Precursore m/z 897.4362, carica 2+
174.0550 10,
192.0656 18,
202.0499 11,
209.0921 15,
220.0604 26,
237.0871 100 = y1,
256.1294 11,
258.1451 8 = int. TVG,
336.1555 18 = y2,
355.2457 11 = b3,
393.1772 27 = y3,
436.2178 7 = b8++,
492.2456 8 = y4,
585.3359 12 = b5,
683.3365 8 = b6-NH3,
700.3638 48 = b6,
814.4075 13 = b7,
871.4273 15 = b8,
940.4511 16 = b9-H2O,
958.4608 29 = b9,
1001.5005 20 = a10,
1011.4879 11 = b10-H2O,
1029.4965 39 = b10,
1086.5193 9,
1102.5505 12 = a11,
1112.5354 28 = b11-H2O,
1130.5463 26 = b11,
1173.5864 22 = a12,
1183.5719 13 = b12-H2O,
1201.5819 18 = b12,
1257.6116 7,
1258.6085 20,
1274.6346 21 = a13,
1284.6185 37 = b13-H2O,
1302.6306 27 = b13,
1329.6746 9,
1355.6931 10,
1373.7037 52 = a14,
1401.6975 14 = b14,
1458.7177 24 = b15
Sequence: RVVTEDNGSATATVGVW(diox)
Probability correct: 90%
Mods: dioxidation on W17
Chemical formula: C75H120N22O29
Calculated mass: 1792.8592 Da
Matched intensity: 82%
Backbone bonds with an ion: 13 of 16
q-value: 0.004
Organism: Caenorhabditis elegans

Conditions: The sample comes from Caenorhabditis elegans. Sample details: strain: syp-4::ha(ie29); gfp::cosa-1(meIs8); genotype: HA-tagged SYP-4, GFP-tagged COSA-1; material: meiotic nuclei from germline; time: young adult (48 hours after L1); medium: peptone-enriched nematode growth medium with E. coli OP50; treatment: bait: anti-HA antibody (SYP-4::HA); extract: anti-HA immunoprecipitation, in-gel digestion. Digestion of the proteins employed chymotrypsin.